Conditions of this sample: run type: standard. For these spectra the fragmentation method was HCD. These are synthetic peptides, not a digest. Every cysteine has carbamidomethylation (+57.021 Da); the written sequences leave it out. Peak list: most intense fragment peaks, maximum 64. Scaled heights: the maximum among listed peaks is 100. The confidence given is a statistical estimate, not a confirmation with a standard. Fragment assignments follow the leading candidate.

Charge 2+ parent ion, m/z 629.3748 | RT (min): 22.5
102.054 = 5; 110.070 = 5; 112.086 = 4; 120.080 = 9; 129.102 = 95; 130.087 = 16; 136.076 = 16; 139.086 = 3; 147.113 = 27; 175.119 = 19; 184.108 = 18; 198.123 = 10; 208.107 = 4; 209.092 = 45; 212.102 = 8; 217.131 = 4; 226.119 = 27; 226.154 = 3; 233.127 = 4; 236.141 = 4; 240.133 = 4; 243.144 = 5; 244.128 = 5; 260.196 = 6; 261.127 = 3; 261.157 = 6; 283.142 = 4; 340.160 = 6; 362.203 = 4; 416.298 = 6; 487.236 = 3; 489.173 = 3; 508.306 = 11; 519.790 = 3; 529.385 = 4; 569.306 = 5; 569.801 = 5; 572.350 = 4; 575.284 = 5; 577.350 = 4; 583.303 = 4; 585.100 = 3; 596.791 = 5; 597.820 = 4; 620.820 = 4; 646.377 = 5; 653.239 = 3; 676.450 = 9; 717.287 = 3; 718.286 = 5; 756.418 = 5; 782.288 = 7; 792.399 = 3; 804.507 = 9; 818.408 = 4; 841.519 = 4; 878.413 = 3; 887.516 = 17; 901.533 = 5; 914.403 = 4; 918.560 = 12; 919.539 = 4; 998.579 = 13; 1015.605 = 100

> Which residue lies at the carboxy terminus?
Lysine [K].

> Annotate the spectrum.
ion	m/z
R-NH3 immonium	112.086
F immonium	120.080
y1-H2O	129.102
y1-NH3	130.087
y1	147.113
internal PN-CO	184.108
internal PN	212.102
b2-NH3	226.119
internal KP	226.154
b2	243.144
y2	260.196
b5-NH3 2+	283.142
internal PNQ	340.160
y3	416.298
y8 2+	508.306
y4	529.385
y9 2+	572.350
y5	676.450
internal PNQFIR	756.418
y6	804.507
y7-NH3	901.533
y7	918.560
y8-NH3	998.579
y8	1015.605

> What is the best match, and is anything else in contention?
1. NKPNQFIRIK [0.99]

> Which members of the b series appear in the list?
b2.

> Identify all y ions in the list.
y1, y2, y3, y4, y5, y6, y7, y8 and y9.

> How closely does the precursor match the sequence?
From the calculated m/z, 629.3749, an error of -0.2 ppm follows.